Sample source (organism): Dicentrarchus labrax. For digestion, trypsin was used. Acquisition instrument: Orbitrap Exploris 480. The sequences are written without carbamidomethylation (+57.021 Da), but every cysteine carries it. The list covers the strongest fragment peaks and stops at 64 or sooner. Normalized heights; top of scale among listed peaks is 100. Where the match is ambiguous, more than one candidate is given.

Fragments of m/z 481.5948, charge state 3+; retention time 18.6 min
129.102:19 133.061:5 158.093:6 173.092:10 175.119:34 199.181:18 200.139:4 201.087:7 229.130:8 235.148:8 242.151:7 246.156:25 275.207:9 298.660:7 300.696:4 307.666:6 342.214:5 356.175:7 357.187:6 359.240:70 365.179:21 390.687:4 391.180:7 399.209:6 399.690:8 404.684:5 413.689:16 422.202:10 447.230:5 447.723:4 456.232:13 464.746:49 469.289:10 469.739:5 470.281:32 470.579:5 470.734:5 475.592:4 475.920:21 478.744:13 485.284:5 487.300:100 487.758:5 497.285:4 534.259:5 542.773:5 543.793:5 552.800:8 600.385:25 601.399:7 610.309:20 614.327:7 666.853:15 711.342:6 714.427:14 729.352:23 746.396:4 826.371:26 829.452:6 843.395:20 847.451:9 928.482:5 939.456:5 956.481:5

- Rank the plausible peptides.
  AERKEDNLQLAR
Match confidence: confident
Not ruled out: none close

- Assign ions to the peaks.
  y1-NH3	158.093
a2	173.092
y1	175.119
b2	201.087
y2-NH3	229.130
internal LQ	242.151
y2	246.156
b5-H2O++	298.660
y5++	300.696
b5++	307.666
y3-NH3	342.214
b6-H2O++	356.175
b3	357.187
y3	359.240
b6++	365.179
b7-NH3++	413.689
b7++	422.202
y4-H2O	469.289
b8-H2O++	469.739
p-H2O+++	475.592
p-NH3+++	475.920
b8++	478.744
b4	485.284
y4	487.300
b9-NH3++	534.259
b9++	542.773
y5	600.385
b5	614.327
b6-H2O	711.342
y6	714.427
b6	729.352
b7-NH3	826.371
y7	829.452
b7	843.395
a8	928.482
b8-NH3	939.456
b8	956.481

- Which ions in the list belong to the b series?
  b2, b3, b4, b5, b6, b7, b8 and b9.

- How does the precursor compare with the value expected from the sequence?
  The computed m/z is 481.5952; the error is therefore -0.8 ppm.